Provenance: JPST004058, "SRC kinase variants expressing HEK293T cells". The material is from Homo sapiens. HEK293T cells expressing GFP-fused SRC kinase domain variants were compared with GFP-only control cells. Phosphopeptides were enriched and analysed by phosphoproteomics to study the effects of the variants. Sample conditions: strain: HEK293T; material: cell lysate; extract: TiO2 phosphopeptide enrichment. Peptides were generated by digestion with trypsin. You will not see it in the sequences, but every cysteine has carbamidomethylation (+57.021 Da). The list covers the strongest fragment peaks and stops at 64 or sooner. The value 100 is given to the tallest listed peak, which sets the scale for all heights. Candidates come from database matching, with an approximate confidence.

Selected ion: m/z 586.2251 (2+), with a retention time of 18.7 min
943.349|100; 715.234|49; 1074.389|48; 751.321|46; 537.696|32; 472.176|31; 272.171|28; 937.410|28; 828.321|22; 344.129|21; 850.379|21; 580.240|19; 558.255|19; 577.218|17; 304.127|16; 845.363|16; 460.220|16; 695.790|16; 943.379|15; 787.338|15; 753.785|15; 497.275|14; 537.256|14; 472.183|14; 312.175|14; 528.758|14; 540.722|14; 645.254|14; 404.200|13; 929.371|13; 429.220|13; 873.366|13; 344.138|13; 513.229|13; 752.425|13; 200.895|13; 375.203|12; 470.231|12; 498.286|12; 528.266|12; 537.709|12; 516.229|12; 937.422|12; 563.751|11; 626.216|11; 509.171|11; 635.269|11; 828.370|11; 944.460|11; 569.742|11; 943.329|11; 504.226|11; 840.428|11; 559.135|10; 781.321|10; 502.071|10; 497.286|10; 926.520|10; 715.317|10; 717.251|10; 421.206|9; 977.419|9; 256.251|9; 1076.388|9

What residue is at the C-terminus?
Arginine [R].

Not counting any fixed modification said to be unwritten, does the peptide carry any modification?
Yes, it has phosphorylation on Y5.

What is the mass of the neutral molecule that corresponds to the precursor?
1170.436 Da, from (m/z − 1.00728) × 2.

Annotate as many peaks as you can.
312.175 y2+, 344.129 b3+, 472.176 y6++, 537.696 y7++, 577.218 parent-H2O++, 715.234 y4+, 828.321 y5+, 943.349 y6+, 1074.389 y7+

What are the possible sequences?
{"PMDIY(+79.97)CHR": "99%"}

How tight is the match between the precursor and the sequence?
m/z (calc) = 586.2249; error = +0.4 ppm.

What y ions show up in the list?
y2, y4, y5, y6 and y7.